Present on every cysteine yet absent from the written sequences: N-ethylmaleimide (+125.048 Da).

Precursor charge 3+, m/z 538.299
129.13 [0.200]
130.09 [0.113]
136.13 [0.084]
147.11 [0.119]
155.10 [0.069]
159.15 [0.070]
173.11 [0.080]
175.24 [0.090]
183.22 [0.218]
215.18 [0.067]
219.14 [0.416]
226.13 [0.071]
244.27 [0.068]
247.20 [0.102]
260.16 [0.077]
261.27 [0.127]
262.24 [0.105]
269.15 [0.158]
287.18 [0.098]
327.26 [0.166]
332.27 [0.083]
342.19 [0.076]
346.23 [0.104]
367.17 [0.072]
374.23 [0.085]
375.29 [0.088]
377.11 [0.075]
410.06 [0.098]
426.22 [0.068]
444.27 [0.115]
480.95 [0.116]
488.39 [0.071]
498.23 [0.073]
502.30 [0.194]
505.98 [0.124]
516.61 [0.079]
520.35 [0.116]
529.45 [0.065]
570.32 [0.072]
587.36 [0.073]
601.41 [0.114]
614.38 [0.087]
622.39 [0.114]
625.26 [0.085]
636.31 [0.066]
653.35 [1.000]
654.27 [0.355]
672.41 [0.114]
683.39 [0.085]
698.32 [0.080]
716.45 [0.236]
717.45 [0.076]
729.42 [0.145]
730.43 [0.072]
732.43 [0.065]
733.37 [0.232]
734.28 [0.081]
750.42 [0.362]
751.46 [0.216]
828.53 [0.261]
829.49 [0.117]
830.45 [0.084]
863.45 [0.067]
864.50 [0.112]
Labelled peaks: -
Proposed sequence: unidentified
Observed mass: 1611.875 Da

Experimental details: Species in the dataset: Homo sapiens and Mus musculus. Experimental condition: extract: in-gel tryptic digest. The enzyme used for digestion was trypsin. The fragmentation method was HCD, and the measurements were made on Orbitrap Fusion Lumos. Fragments were measured at unit resolution, so match them within 0.5 m/z.